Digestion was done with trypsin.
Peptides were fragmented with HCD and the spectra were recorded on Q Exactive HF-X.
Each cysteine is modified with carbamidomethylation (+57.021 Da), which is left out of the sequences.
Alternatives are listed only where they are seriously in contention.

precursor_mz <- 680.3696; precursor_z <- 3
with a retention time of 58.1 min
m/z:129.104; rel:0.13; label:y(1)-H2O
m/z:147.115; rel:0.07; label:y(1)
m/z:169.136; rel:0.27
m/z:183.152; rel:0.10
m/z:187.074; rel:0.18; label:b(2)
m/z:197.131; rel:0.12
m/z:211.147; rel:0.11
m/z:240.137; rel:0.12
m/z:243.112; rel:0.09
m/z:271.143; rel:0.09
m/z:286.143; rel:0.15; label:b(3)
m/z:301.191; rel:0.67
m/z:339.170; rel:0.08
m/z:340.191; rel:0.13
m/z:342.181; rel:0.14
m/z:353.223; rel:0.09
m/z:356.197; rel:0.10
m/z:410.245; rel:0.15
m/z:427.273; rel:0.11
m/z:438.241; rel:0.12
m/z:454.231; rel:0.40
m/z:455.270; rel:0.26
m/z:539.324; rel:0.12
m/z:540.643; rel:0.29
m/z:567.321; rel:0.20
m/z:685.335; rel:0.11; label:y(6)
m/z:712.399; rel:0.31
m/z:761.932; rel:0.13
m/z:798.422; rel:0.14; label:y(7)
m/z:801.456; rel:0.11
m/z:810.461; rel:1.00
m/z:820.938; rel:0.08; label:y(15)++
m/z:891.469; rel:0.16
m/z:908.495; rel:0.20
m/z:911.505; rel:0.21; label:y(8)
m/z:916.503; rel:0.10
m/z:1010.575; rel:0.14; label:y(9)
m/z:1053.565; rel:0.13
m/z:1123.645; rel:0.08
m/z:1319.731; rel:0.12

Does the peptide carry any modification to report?
The answer is no.

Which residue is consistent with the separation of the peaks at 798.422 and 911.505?
A residue mass of 113.084, that of leucine or isoleucine (L/I), matches the observed gap of 113.083.

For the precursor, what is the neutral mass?
Computed: 2038.087 Da. Method: (m/z − 1.00728) × 3.

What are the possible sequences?
EGVISTEEALVLLENSAHK - confident, 99%

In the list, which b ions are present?
b2 and b3.

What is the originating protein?
Daptomycin-sensing surface protein LiaX (liaX, A0AAW9JQL8, Carnobacterium maltaromaticum), residues 13 to 31.

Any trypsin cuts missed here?
None present.

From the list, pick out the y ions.
y1, y6, y7, y8, y9 and y15.